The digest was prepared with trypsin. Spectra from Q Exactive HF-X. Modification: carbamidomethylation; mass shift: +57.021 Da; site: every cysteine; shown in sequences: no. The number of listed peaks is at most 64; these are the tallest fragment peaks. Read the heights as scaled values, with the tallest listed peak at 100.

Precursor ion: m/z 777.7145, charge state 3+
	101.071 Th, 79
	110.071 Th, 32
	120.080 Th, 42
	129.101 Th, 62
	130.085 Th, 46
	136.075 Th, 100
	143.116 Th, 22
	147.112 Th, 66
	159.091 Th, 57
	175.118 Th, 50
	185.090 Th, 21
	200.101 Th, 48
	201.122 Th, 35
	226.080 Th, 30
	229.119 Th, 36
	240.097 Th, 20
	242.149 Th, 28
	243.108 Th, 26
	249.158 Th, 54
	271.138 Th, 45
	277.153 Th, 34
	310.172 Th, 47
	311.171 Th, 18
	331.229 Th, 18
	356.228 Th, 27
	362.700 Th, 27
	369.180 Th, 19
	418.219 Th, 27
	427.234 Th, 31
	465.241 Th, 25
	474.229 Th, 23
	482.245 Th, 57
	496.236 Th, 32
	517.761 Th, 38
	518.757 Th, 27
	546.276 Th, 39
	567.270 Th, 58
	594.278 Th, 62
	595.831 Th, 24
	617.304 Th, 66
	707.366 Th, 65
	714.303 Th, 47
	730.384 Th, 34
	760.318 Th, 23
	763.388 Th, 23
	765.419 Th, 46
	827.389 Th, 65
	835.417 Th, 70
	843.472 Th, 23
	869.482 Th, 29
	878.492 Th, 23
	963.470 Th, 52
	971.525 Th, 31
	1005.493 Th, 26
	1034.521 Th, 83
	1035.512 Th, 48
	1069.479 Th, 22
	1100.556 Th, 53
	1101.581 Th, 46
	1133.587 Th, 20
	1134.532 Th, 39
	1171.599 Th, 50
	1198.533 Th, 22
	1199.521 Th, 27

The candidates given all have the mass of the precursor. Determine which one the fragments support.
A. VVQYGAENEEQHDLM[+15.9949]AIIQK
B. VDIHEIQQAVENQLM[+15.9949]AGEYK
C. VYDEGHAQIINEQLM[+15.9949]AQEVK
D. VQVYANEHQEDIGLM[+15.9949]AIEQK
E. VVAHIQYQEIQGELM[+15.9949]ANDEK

Choose B, VDIHEIQQAVENQLM[+15.9949]AGEYK.

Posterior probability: 0.99
Assigned peaks: 136.075 imm Y | 1034.521 b9 | 101.071 imm Q | 835.417 b7 | 147.112 y1 | 827.389 y7 | 707.366 b6 | 129.101 y1-H2O | 594.278 b5 | 567.270 y5 | 482.245 b8(2+) | 963.470 b8 | 714.303 y6 | 310.172 y2 | 130.085 y1-NH3 | 1134.532 y10-CH4SO | 517.761 b9(2+) | 496.236 y4 | 110.071 imm H | 418.219 b7(2+) | 1005.493 y9-CH4SO | 465.241 b4 | 763.388 y7-CH4SO | 1198.533 y10 | 1069.479 y9 | 1133.587 b10